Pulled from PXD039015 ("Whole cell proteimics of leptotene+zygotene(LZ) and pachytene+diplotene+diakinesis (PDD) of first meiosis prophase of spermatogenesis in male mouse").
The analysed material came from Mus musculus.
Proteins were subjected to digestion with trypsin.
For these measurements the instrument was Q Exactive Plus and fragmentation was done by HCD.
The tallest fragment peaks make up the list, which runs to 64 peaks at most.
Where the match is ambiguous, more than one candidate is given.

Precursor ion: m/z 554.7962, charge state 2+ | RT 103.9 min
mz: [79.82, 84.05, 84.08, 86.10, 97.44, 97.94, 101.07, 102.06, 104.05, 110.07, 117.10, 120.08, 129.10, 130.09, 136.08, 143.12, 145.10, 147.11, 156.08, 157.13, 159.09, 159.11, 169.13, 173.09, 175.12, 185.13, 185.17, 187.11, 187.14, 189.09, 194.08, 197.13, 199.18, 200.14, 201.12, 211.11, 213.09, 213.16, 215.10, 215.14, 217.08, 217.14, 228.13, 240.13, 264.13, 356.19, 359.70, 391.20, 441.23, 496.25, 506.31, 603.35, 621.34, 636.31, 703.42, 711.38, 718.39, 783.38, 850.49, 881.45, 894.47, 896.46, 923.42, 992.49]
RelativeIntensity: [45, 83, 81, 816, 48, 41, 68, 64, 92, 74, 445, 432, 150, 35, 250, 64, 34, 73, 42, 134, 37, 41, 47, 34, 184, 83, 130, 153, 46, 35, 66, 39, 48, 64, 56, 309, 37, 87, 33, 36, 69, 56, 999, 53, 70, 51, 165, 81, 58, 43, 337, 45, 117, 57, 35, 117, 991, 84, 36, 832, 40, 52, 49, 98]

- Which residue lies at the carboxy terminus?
  R = arginine.

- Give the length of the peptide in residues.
  The peptide has 9 residues.

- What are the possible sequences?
  #1 VQYPDLFAR: 0.99

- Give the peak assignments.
  175.12 = y1, 506.31 = y4, 621.34 = y5, 718.39 = y6, 359.70 = y6(2+), 881.45 = y7, 441.23 = y7(2+), 228.13 = b2, 391.20 = b3, 992.49 = y8-NH3, 496.25 = y8-H2O(2+), 211.11 = b2-NH3, 200.14 = a2, 213.09 = int PD, 84.05 = imm Q-NH3, 86.10 = imm L/I, 101.07 = imm Q, 120.08 = imm F, 136.08 = imm Y

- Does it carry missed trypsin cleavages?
  Missed cleavages: none.

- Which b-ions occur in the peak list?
  b2 and b3.

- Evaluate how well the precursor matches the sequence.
  Referenced to the computed m/z of 554.7929, the error is +5.9 ppm.